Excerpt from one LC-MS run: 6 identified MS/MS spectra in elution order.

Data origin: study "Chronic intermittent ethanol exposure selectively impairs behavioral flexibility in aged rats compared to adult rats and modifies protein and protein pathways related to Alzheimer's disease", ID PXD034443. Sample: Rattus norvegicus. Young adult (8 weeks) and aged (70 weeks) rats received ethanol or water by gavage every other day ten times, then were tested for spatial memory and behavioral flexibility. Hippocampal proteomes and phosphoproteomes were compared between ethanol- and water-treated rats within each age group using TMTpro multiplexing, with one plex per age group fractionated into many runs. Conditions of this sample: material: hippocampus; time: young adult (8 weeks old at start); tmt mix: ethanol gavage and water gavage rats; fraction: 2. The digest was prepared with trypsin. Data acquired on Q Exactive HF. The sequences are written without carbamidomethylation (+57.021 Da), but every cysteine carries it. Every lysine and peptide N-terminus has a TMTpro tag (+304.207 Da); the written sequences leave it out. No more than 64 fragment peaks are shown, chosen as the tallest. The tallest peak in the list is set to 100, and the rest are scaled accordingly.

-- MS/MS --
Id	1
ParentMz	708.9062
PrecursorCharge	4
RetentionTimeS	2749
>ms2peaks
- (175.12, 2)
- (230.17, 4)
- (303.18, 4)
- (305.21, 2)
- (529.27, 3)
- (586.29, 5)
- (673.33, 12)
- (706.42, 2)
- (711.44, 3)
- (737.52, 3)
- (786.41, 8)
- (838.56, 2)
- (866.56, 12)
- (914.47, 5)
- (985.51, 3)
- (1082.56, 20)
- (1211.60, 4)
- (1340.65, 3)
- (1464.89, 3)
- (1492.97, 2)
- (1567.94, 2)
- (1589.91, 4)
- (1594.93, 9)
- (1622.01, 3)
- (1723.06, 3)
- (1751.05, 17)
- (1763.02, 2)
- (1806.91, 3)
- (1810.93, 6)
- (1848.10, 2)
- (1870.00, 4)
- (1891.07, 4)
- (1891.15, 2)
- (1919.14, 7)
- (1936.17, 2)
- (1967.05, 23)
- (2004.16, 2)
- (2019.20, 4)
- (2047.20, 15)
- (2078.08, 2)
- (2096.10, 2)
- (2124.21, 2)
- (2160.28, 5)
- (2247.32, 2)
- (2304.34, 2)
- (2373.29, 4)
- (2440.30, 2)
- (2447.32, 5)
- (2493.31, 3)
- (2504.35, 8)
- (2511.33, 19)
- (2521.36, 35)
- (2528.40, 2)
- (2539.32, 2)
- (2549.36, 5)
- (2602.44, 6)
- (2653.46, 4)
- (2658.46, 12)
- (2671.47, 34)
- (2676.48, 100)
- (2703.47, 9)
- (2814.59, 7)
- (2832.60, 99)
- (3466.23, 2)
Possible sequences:
1. KEPPKEEPAQLSGPEAGR: 99%
Explained intensity: 48% | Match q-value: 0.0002 | Order taken from the database: P4-K5, P14-E15, A16-G17
Explained peaks:
m/z 175.12: y1+
m/z 303.18: y3+
m/z 529.27: y5+
m/z 586.29: y6+
m/z 673.33: y7+
m/z 786.41: y8+
m/z 914.47: y9+
m/z 985.51: y10+
m/z 1082.56: y11+
m/z 1211.60: y12+
m/z 1340.65: y13+
m/z 1870.00: y15+
m/z 1967.05: y16+
m/z 2096.10: y17+
m/z 737.52: b1+
m/z 866.56: b2+
m/z 1492.97: b5+
m/z 1622.01: b6+
m/z 1751.05: b7+
m/z 1848.10: b8+
m/z 1919.14: b9+
m/z 2047.20: b10+
m/z 2160.28: b11+
m/z 2247.32: b12+
m/z 2304.34: b13+
m/z 2078.08: y17-H2O+
m/z 838.56: a2+
m/z 1723.06: a7+
m/z 1891.15: a9+
m/z 2019.20: a10+
m/z 2832.60: p+
m/z 305.21: tag ion

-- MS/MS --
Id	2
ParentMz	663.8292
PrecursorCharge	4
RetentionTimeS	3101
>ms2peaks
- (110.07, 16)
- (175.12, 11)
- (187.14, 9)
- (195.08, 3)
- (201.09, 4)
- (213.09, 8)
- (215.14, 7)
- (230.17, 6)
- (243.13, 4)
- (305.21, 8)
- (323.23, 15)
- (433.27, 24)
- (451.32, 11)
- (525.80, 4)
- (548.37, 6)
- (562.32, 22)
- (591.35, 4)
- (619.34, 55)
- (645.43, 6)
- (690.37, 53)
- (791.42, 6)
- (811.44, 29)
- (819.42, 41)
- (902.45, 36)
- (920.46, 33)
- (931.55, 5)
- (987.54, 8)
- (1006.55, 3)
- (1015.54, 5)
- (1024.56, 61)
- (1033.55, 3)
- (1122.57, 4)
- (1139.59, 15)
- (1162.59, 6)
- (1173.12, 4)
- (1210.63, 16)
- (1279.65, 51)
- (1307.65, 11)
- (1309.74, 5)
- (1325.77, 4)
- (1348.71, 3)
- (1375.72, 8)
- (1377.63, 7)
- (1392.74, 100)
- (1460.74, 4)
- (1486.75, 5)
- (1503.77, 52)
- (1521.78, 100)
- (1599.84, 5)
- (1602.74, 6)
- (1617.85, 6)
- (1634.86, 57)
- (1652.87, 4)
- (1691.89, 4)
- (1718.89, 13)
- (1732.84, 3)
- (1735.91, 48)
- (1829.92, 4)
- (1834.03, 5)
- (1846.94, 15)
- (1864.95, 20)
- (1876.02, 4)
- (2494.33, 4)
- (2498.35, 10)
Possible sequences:
1. QEGAETLELS[Phospho]ADGRPVTTHTR: 99%
Explained intensity: 77% | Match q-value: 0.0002 | Protein's organism: Rattus norvegicus | Order taken from the database: G13-R14, P15-T20
Explained peaks:
m/z 175.12: y1+
m/z 811.44: y7+
m/z 1024.56: y9+
m/z 1139.59: y10+
m/z 1210.63: y11+
m/z 1377.63: y12+
m/z 1732.84: y15+
m/z 433.27: b1+
m/z 562.32: b2+
m/z 619.34: b3+
m/z 690.37: b4+
m/z 819.42: b5+
m/z 920.46: b6+
m/z 1033.55: b7+
m/z 1162.59: b8+
m/z 1006.55: y9-H2O+
m/z 1122.57: y10-NH3+
m/z 1279.65: y12-H3PO4+
m/z 1392.74: y13-H3PO4+
m/z 1521.78: y14-H3PO4+
m/z 1634.86: y15-H3PO4+
m/z 1735.91: y16-H3PO4+
m/z 1864.95: y17-H3PO4+
m/z 902.45: b6-H2O+
m/z 1015.54: b7-H2O+
m/z 791.42: a5+
m/z 187.14: TL-CO internal
m/z 201.09: AE internal
m/z 215.14: TL internal
m/z 243.13: LE internal
m/z 110.07: imm. H
m/z 305.21: tag ion

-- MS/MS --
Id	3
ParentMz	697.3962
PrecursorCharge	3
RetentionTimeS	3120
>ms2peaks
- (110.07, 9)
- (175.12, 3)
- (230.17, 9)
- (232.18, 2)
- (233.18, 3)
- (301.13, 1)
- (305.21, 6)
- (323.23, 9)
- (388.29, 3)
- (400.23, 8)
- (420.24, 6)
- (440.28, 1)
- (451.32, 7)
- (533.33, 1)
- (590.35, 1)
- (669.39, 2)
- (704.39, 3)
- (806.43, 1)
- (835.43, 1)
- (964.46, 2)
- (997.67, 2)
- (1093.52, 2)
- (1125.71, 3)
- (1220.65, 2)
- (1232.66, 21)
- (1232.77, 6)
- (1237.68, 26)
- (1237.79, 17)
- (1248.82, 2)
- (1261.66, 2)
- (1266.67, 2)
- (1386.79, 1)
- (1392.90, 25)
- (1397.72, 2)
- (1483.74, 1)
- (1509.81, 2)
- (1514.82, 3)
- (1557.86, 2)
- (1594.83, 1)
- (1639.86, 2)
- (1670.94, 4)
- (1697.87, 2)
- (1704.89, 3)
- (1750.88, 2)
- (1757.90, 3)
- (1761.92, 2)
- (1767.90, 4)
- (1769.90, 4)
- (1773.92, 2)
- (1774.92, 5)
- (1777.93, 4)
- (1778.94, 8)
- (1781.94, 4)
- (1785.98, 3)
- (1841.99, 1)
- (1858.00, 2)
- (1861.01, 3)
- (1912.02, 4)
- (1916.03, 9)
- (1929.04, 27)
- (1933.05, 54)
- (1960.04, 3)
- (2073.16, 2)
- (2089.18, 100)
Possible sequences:
1. DLGNMEENKK: 90%
Explained intensity: 9% | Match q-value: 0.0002 | Protein's organism: Rattus norvegicus | Order taken from the database: N8-K9
Explained peaks:
m/z 451.32: y1+
m/z 997.67: y3+
m/z 1386.79: y6+
m/z 1557.86: y8+
m/z 1670.94: y9+
m/z 420.24: b1+
m/z 533.33: b2+
m/z 590.35: b3+
m/z 704.39: b4+
m/z 835.43: b5+
m/z 964.46: b6+
m/z 1093.52: b7+
m/z 1639.86: b9+
m/z 305.21: tag ion

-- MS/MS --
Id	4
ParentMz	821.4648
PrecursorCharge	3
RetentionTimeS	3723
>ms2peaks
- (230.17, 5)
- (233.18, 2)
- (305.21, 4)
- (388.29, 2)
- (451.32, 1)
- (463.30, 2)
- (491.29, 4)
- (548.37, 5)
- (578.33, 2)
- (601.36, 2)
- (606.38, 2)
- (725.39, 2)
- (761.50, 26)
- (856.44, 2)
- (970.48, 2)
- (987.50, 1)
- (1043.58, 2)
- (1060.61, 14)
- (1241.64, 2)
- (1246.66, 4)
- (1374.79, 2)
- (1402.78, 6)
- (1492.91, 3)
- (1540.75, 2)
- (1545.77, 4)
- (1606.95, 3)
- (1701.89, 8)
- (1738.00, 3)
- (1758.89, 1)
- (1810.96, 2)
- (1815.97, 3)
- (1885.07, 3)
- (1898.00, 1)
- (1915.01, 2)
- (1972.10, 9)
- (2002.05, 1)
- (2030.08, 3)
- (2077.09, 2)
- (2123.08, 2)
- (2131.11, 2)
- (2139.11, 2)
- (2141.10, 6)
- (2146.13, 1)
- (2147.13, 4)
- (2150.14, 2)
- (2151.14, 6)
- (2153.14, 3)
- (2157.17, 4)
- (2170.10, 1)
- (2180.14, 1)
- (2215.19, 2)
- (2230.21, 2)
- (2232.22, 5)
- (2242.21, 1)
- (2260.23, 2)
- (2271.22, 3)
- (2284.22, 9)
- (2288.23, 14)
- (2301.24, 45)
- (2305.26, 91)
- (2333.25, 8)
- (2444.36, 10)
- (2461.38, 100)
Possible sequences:
1. WSFMNKPSDGRPK: 99%
Explained intensity: 23% | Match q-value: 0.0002 | Protein's organism: Rattus norvegicus | Order taken from the database: P7-D9, G10-R11
Explained peaks:
m/z 451.32: y1+
m/z 548.37: y2+
m/z 761.50: y4+
m/z 1060.61: y7+
m/z 1492.91: y8+
m/z 1606.95: y9+
m/z 1738.00: y10+
m/z 1885.07: y11+
m/z 1972.10: y12+
m/z 491.29: b1+
m/z 578.33: b2+
m/z 725.39: b3+
m/z 856.44: b4+
m/z 970.48: b5+
m/z 1402.78: b6+
m/z 1701.89: b9+
m/z 1915.01: b11+
m/z 1043.58: y7-NH3+
m/z 1898.00: b11-NH3+
m/z 463.30: a1+
m/z 1374.79: a6+
m/z 305.21: tag ion

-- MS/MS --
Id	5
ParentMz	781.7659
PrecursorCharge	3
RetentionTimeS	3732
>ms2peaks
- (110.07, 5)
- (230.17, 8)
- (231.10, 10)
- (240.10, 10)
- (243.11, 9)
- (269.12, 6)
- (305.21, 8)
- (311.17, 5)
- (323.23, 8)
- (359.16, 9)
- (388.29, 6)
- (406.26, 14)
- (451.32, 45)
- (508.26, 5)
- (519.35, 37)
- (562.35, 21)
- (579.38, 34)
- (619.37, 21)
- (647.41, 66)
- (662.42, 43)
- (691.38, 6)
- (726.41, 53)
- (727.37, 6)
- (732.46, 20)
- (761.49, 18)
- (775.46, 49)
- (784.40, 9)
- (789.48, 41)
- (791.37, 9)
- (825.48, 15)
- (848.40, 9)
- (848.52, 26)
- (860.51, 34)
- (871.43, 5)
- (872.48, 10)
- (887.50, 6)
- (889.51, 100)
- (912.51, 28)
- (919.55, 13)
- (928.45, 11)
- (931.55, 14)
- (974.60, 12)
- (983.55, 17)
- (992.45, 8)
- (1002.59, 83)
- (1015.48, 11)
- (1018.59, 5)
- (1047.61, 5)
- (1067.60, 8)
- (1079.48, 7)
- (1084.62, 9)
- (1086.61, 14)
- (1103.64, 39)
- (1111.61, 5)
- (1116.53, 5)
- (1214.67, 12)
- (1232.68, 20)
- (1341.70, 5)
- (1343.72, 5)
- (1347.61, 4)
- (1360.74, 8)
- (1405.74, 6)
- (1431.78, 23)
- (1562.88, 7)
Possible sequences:
1. TIQQNITEQASVM[Oxidation]QK: 99%
Explained intensity: 73% | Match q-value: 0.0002 | Protein's organism: Rattus norvegicus | Order taken from the database: none
Explained peaks:
m/z 451.32: y1+
m/z 579.38: y2+
m/z 726.41: y3+
m/z 825.48: y4+
m/z 912.51: y5+
m/z 983.55: y6+
m/z 1111.61: y7+
m/z 1341.70: y9+
m/z 406.26: b1+
m/z 519.35: b2+
m/z 647.41: b3+
m/z 775.46: b4+
m/z 889.51: b5+
m/z 1002.59: b6+
m/z 1103.64: b7+
m/z 1232.68: b8+
m/z 1360.74: b9+
m/z 1431.78: b10+
m/z 562.35: y2-NH3+
m/z 662.42: y3-CH4SO+
m/z 761.49: y4-CH4SO+
m/z 848.52: y5-CH4SO+
m/z 919.55: y6-CH4SO+
m/z 1047.61: y7-CH4SO+
m/z 872.48: b5-NH3+
m/z 1086.61: b7-NH3+
m/z 1214.67: b8-H2O+
m/z 1343.72: b9-NH3+
m/z 974.60: a6+
m/z 231.10: TE internal
m/z 243.11: QN internal
m/z 359.16: TEQ internal
m/z 305.21: tag ion

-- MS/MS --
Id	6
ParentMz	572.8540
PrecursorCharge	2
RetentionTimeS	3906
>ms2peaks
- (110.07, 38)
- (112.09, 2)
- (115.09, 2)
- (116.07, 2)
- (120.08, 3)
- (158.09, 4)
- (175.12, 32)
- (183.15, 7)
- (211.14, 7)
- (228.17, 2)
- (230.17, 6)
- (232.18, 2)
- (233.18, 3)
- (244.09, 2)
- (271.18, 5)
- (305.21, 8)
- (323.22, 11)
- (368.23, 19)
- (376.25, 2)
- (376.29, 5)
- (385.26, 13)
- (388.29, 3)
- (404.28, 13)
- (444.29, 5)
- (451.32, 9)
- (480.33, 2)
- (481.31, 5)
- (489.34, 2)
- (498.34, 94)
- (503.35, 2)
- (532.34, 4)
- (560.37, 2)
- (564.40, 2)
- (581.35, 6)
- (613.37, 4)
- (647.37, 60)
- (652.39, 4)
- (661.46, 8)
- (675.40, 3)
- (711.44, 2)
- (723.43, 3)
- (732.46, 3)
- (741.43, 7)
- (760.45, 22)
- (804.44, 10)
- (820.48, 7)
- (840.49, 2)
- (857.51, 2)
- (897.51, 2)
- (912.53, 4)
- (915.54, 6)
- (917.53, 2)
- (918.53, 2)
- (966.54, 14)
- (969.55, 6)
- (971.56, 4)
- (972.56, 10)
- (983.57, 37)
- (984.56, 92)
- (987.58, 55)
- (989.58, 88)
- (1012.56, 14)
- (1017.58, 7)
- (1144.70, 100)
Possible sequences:
1. VQDLPLR: 99%
Explained intensity: 45% | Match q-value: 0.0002 | Order taken from the database: none
Explained peaks:
m/z 175.12: y1+
m/z 385.26: y3+
m/z 498.34: y4+
m/z 613.37: y5+
m/z 741.43: y6+
m/z 404.28: b1+
m/z 532.34: b2+
m/z 647.37: b3+
m/z 760.45: b4+
m/z 857.51: b5+
m/z 158.09: y1-NH3+
m/z 271.18: y2-NH3+
m/z 368.23: y3-NH3+
m/z 480.33: y4-H2O+
m/z 481.31: y4-NH3+
m/z 376.29: a1+
m/z 732.46: a4+
m/z 1144.70: p+
m/z 112.09: imm. R-NH3
m/z 305.21: tag ion